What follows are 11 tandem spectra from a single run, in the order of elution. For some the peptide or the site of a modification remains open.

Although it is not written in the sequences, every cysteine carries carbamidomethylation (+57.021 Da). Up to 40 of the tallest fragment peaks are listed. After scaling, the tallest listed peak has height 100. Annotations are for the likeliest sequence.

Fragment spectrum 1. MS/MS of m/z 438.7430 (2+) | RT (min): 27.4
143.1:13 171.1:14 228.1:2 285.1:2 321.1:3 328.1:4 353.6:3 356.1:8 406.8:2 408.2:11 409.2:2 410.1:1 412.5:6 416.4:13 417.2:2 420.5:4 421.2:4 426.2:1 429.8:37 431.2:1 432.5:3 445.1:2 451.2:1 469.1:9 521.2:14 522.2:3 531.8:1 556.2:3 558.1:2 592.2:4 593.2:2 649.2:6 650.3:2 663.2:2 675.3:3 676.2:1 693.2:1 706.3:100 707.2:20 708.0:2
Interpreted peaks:
m/z 321.1: y3
m/z 408.2: y4
m/z 521.2: y5
m/z 592.2: y6
m/z 649.2: y7
m/z 706.3: y8
m/z 353.6: y8^2+
m/z 171.1: b2
m/z 228.1: b3
m/z 356.1: b5
m/z 469.1: b6
m/z 556.2: b7
m/z 143.1: a2
m/z 328.1: a5
m/z 429.8: prec-H2O^2+
m/z 409.2: y4 isotope
m/z 522.2: y5 isotope
m/z 593.2: y6 isotope
m/z 650.3: y7 isotope
m/z 707.2: y8 isotope
Match: GIGGAISSSK
Match probability: 0.99
Molecular formula: C36H65N11O14; Monoisotopic mass: 875.4712 Da; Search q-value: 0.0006

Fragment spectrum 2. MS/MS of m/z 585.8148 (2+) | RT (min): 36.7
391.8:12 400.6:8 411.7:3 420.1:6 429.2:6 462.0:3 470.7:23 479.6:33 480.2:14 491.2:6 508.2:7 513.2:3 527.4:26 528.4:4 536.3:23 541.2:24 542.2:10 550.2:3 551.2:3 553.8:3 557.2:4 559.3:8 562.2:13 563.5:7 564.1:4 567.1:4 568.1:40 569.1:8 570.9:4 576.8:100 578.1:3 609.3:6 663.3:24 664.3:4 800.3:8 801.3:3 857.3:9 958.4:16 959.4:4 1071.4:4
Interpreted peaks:
m/z 491.2: y4
m/z 562.2: y5
m/z 663.3: y6
m/z 800.3: y7
m/z 400.6: y7^2+
m/z 857.3: y8
m/z 429.2: y8^2+
m/z 958.4: y9
m/z 479.6: y9^2+
m/z 1071.4: y10
m/z 536.3: y10^2+
m/z 508.2: b5
m/z 609.3: b6
m/z 470.7: y9-H2O^2+
m/z 527.4: y10-H2O^2+
m/z 576.8: prec-H2O^2+
m/z 664.3: y6 isotope
m/z 801.3: y7 isotope
m/z 959.4: y9 isotope
Match: VLTGHTATNTR
Match probability: 0.99
Molecular formula: C48H83N17O17; Monoisotopic mass: 1169.6153 Da; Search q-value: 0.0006

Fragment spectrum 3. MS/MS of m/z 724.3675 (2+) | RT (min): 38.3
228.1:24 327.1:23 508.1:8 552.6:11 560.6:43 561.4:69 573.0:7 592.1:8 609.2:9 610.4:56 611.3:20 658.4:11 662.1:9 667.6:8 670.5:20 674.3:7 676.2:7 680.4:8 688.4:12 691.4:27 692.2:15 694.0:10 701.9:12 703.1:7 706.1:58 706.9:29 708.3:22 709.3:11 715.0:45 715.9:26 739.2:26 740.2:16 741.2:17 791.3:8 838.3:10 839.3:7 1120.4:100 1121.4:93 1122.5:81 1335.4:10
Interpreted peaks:
m/z 739.2: y6
m/z 838.3: y7
m/z 1120.4: y10
m/z 560.6: y10^2+
m/z 610.4: y11^2+
m/z 228.1: b2
m/z 327.1: b3
m/z 609.2: b6
m/z 708.3: b7
m/z 658.4: y12-H2O^2+
m/z 592.1: b6-NH3
m/z 715.0: prec-H2O^2+
m/z 709.3: b7 isotope
m/z 740.2: y6 isotope
m/z 839.3: y7 isotope
Match: LNVPANVSTEQM(ox)K at M+1
Match probability: 0.85
Molecular formula: C60H103N17O22S; Monoisotopic mass: 1445.7184 Da; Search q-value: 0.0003

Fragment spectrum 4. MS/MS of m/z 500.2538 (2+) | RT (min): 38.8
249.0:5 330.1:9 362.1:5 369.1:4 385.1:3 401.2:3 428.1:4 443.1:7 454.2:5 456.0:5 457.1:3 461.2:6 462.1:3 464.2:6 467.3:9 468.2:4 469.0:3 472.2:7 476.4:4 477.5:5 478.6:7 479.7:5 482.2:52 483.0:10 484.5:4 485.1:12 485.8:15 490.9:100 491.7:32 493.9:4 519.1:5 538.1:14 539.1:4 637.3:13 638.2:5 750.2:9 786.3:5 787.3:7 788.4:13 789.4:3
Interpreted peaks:
m/z 467.3: y3
m/z 538.1: y4
m/z 637.3: y5
m/z 750.2: y6
m/z 249.0: b2
m/z 362.1: b3
m/z 461.2: b4
m/z 443.1: b4-H2O
m/z 490.9: prec-H2O^2+
m/z 539.1: y4 isotope
m/z 638.2: y5 isotope
Match: M(ox)TLVAYER at M+1
Match probability: 0.98
Molecular formula: C43H71N11O14S; Monoisotopic mass: 997.4903 Da; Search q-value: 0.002

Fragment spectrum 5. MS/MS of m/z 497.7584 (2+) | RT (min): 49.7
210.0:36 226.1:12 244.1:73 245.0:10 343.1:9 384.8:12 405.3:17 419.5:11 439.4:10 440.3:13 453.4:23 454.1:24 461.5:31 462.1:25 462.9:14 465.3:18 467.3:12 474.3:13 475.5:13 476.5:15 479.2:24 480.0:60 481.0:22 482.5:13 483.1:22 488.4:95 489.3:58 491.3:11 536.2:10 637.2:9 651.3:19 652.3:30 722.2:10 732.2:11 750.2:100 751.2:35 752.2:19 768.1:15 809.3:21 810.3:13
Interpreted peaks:
m/z 651.3: y5
m/z 461.5: y8^2+
m/z 343.1: b4
m/z 637.2: b6
m/z 732.2: b7-H2O
m/z 226.1: b3-H2O or y2-H2O
m/z 244.1: y2 or b3
m/z 750.2: y6 or b7
m/z 488.4: prec-H2O^2+
Match: AGDVM(ox)FIPK at M+1
Match probability: 0.98
Molecular formula: C45H72N10O13S; Monoisotopic mass: 992.5001 Da; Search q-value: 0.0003

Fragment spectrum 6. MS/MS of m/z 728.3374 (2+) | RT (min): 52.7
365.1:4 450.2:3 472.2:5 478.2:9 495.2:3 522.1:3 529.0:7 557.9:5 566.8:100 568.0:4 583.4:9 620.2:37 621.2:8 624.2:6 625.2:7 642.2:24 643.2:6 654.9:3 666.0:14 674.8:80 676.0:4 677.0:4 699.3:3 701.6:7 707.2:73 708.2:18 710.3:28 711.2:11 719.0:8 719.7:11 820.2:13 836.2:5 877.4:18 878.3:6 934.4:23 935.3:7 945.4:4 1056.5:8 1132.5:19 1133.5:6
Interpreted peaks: nothing assigned
Match: no peptide assigned

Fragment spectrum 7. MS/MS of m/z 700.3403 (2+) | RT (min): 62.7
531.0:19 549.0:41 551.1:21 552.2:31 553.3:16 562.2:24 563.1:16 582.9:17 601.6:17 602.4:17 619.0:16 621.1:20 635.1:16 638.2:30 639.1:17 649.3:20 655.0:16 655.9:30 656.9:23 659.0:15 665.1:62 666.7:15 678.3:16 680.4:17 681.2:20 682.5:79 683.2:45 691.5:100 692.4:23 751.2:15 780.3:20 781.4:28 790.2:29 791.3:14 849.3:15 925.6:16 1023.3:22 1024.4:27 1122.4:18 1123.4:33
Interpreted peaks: nothing assigned
Match: not identified

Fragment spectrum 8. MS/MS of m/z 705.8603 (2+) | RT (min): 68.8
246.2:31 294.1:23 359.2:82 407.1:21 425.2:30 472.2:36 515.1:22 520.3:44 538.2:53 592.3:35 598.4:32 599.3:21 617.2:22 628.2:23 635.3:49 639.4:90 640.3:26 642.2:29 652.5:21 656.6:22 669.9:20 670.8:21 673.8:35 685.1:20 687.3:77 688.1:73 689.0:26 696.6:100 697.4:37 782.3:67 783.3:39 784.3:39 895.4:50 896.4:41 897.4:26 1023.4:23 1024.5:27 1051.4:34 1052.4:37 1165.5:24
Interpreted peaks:
m/z 246.2: y2
m/z 359.2: y3
m/z 472.2: y4
m/z 635.3: y5
m/z 782.3: y6
m/z 895.4: y7
m/z 1023.4: y8
m/z 598.4: y10^2+
m/z 515.1: b5
m/z 628.2: b6
m/z 1051.4: b9
m/z 617.2: y5-H2O
m/z 696.6: prec-H2O^2+
m/z 783.3: y6 isotope
Match: VDGDQIM(ox)YIIAR at M+1
Match probability: 0.99
Molecular formula: C61H100N16O20S; Monoisotopic mass: 1408.7021 Da; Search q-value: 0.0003

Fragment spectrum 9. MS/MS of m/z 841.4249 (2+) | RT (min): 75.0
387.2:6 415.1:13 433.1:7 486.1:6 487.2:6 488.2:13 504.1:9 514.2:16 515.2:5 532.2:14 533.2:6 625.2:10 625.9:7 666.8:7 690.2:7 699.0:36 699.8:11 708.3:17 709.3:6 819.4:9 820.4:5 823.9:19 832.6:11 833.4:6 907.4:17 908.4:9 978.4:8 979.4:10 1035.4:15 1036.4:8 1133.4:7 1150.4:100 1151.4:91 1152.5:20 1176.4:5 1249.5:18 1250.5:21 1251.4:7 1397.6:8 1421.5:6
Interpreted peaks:
m/z 488.2: y4
m/z 708.3: y6
m/z 907.4: y8
m/z 978.4: y9
m/z 1035.4: y10
m/z 1150.4: y11
m/z 1249.5: y12
m/z 625.2: y12^2+
m/z 699.0: y13^2+
m/z 433.1: b4
m/z 532.2: b5
m/z 819.4: y7-NH3
m/z 1133.4: y11-NH3
m/z 415.1: b4-H2O
m/z 514.2: b5-H2O
m/z 1176.4: b12-H2O
m/z 504.1: a5
m/z 832.6: prec-H2O^2+
m/z 533.2: b5 isotope
m/z 709.3: y6 isotope
m/z 820.4: y7-NH3 isotope
m/z 908.4: y8 isotope
m/z 1036.4: y10 isotope
m/z 1151.4: y11 isotope
Match: EGVFVN(deam)GAAQGYLIDK
Match probability: 0.95
Molecular formula: C76H116N18O25; Monoisotopic mass: 1680.8359 Da; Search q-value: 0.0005

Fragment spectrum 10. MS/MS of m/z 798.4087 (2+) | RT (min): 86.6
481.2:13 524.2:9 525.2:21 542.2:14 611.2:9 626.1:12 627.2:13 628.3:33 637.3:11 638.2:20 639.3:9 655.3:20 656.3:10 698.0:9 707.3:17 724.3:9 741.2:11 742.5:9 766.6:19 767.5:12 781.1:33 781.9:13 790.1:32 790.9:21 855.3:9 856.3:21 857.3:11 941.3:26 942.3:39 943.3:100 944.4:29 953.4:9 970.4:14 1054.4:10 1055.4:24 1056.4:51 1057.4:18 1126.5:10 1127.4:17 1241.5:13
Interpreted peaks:
m/z 626.1: y6
m/z 941.3: y9
m/z 1054.4: y10
m/z 542.2: b6
m/z 655.3: b7
m/z 970.4: b10
m/z 524.2: b6-H2O
m/z 525.2: b6-NH3
m/z 637.3: b7-H2O
m/z 638.2: b7-NH3
m/z 724.3: b8-H2O
m/z 953.4: b10-NH3
m/z 639.3: b7-NH3 isotope
m/z 656.3: b7 isotope
Match: IAATNAISDIFAM(ox)GGK
Match probability: 0.90
Molecular formula: C69H114N18O23S; Monoisotopic mass: 1594.8025 Da; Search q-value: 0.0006

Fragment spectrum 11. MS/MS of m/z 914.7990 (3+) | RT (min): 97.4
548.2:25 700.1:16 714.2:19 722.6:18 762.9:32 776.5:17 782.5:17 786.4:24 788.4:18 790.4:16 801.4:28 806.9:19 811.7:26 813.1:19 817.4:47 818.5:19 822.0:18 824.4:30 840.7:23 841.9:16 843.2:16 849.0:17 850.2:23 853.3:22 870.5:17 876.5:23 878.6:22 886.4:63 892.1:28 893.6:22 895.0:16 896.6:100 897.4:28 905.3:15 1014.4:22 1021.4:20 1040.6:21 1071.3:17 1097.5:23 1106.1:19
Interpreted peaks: nothing assigned
Match: not identified

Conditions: The sample under study is from Escherichia coli. The study asks how formylation or acetylation of initiator methionines affects their oxidation and their enzymatic reduction by methionine sulfoxide reductases. These two runs appear to be in vitro assays of a formylated MobB N-terminal substrate reduced by MsrA or by MsrB. Sample conditions: method: C18 nanoLC, Orbitrap Fusion Lumos, positive mode, DDA CID. Digestion of the proteins employed trypsin. For these spectra the fragmentation method was CID. Fragment tolerance: 0.5 m/z.